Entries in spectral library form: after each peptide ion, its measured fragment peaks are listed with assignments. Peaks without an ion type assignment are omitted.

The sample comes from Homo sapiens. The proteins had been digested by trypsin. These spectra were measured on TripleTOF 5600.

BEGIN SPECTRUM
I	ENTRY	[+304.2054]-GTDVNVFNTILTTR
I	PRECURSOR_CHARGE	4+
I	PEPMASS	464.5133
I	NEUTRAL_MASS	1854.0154
n	mass/charge	rel. int. %	Annotation
1	158.0917	28	y1-NH3+
2	175.1174	39	y1+
3	362.2326	24	b1+
4	377.2154	24	y3+
5	490.3041	100	y4+
6	578.3109	87	b3+
7	791.4166	51	b5+
8	890.4726	8	b6+
9	965.5288	20	y8+
10	1037.5492	4	b7+
END SPECTRUM
Confidence: firm, 99%

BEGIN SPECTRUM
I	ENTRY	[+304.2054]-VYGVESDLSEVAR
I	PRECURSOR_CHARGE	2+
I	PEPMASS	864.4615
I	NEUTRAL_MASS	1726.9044
n	mass/charge	rel. int. %	Annotation
1	175.1217	23	y1+
2	229.1287	7	y2-NH3+
3	305.2148	35	whole tag
4	404.2856	100	b1+
5	561.2986	7	y5+
6	674.3875	45	y6+
7	723.4272	7	b4+
8	789.3958	10	y7+
9	852.4790	10	b5+
10	1005.4877	12	y9+
11	1054.5566	12	b7+
12	1161.5699	31	y11+
13	1167.6034	5	b8+
14	1324.6534	62	y12+
END SPECTRUM
Confidence: firm, 99%

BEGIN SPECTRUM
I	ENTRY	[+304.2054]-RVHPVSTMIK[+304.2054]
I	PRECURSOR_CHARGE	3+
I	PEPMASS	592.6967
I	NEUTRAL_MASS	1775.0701
n	mass/charge	rel. int. %	Annotation
1	110.0702	59	imm(H)
2	340.7117	20	b3-NH3++
3	349.2245	43	b3++
4	397.7555	55	b4++
5	447.2834	29	b5++
6	451.3113	75	y1+
7	461.3178	51	b1+
8	532.3237	28	b7-H2O++
9	532.3853	20	a2+
10	564.4005	49	y2+
11	695.4360	20	y3+
12	697.4395	100	b3+
13	865.5179	10	y5-H2O+
14	883.5204	40	y5+
15	962.5654	12	b6-H2O+
16	1298.7535	8	y9-NH3+
END SPECTRUM
Confidence: firm, 99%